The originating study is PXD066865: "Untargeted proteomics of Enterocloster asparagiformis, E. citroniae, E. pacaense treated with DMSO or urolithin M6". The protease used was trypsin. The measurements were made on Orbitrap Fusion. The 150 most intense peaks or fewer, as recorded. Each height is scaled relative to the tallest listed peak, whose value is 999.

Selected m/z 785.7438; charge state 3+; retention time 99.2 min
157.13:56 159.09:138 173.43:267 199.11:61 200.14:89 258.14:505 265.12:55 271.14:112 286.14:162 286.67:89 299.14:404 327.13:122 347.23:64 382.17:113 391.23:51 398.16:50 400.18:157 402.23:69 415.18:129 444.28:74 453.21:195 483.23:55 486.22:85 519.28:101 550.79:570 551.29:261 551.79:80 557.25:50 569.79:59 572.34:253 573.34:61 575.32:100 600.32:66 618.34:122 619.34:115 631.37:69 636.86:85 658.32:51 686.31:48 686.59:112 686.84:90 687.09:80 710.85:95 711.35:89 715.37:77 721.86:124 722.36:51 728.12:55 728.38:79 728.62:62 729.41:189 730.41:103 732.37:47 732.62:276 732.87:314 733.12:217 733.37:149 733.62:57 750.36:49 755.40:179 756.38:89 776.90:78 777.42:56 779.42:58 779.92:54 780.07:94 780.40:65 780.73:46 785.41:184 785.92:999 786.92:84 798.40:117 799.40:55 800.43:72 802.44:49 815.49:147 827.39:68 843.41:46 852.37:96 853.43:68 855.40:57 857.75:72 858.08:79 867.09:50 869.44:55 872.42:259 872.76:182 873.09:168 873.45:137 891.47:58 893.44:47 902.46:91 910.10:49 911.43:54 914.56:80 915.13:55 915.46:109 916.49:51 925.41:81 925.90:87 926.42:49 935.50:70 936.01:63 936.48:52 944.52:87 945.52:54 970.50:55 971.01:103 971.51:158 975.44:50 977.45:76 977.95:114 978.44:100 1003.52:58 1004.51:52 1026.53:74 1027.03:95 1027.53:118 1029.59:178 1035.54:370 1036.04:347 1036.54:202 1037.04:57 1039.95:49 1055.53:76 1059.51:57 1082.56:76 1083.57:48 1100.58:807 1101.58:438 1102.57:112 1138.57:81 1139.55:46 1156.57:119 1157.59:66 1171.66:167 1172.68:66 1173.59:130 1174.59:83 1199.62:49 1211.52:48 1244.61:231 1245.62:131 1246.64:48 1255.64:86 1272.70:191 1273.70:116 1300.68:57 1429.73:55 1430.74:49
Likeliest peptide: unknown